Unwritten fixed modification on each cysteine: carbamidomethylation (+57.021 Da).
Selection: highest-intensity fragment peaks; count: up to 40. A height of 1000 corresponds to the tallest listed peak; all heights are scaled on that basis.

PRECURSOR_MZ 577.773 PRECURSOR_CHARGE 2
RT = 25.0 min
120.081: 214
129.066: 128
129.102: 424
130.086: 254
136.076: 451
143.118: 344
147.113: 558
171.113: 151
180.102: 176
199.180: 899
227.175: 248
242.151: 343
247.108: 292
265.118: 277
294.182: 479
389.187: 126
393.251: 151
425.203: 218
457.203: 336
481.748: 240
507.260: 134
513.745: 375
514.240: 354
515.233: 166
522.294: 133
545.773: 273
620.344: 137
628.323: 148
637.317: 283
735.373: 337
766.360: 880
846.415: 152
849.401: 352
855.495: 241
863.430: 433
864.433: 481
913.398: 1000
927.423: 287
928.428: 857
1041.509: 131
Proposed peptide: AGLM[Oxidation]EDEVFK
Assignment confidence: secure
Competing matches: -
Modified residues: oxidation on M4
Calculated mass: 1153.5325 Da
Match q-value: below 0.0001
Precursor neutral mass: 1153.531 Da
Marked peaks:
120.081: 214 immonium F
129.066: 128 b2
129.102: 424 y1-H2O
130.086: 254 y1-NH3
136.076: 451 unknown
143.118: 344 unknown
147.113: 558 y1
171.113: 151 unknown
180.102: 176 unknown
199.180: 899 unknown
227.175: 248 unknown
242.151: 343 b3
247.108: 292 unknown
265.118: 277 unknown
294.182: 479 y2
389.187: 126 b4
393.251: 151 y3
425.203: 218 y7-CH4SO^2+
457.203: 336 y7^2+
481.748: 240 y8-CH4SO^2+
507.260: 134 unknown
513.745: 375 y8^2+
514.240: 354 unknown
515.233: 166 unknown
522.294: 133 y4
545.773: 273 p-CH4SO^2+
620.344: 137 unknown
628.323: 148 unknown
637.317: 283 y5
735.373: 337 unknown
766.360: 880 y6
846.415: 152 unknown
849.401: 352 y7-CH4SO
855.495: 241 unknown
863.430: 433 unknown
864.433: 481 unknown
913.398: 1000 y7
927.423: 287 unknown
928.428: 857 unknown
1041.509: 131 unknown

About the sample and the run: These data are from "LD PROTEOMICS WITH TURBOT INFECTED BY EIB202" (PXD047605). Species: Scophthalmus maximus. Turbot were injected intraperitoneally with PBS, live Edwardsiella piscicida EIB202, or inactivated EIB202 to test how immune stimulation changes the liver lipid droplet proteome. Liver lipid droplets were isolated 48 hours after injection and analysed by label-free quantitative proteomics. Liver homogenised in sucrose buffer, lipid droplets purified by ultracentrifugation and washing, proteins extracted; 4D label-free LC-MS/MS on Q Exactive HF. Conditions of this sample: material: liver lipid droplets; time: 48 hours post-injection; treatment: PBS injection (control). Peptides were generated by digestion with trypsin. Data were collected with HCD fragmentation on Q Exactive HF.